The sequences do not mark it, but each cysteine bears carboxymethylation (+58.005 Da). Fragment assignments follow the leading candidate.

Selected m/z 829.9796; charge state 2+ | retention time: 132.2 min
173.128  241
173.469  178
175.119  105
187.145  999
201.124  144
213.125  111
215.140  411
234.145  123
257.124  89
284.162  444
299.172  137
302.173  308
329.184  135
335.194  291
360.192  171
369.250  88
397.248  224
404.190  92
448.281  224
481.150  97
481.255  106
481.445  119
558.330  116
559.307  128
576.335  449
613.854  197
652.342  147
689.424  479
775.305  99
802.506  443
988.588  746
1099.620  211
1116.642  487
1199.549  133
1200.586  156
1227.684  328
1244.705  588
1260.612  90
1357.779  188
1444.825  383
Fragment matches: {"int. IS-CO": 173.128, "a2": 187.145, "int. IS": 201.124, "b2": 215.140, "y2": 234.145, "int. QQ": 257.124, "b3-H2O": 284.162, "b3": 302.173, "int. SIQ": 329.184, "y3": 335.194, "b4-H2O": 397.248, "y4": 448.281, "y5-H2O": 558.330, "y5-NH3": 559.307, "y5": 576.335, "y10-H2O(2+)": 613.854, "y6": 689.424, "y7": 802.506, "y8": 988.588, "y9-NH3": 1099.620, "y9": 1116.642, "y10-NH3": 1227.684, "y10": 1244.705, "y11": 1357.779, "y12": 1444.825}
What it could be:
1. TISIQQWLIQLTSK [99%]
Modified residues: none; Elemental formula: C76H127N19O22; Share of listed intensity explained: 82%; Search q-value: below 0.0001; Precursor neutral mass: 1657.945 Da

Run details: The sample derives from Sus scrofa. The study compares the proteomes of decellularized extracellular matrix (dECM) biomaterials from two porcine tissue sources. Native vocal fold tissue, vocal fold dECM, and a commercial small intestinal submucosa dECM were each analysed in six runs. Recorded for this sample: material: vocal fold; treatment: decellularized. For digestion, trypsin was used. Tandem mass spectra were obtained on Orbitrap Fusion.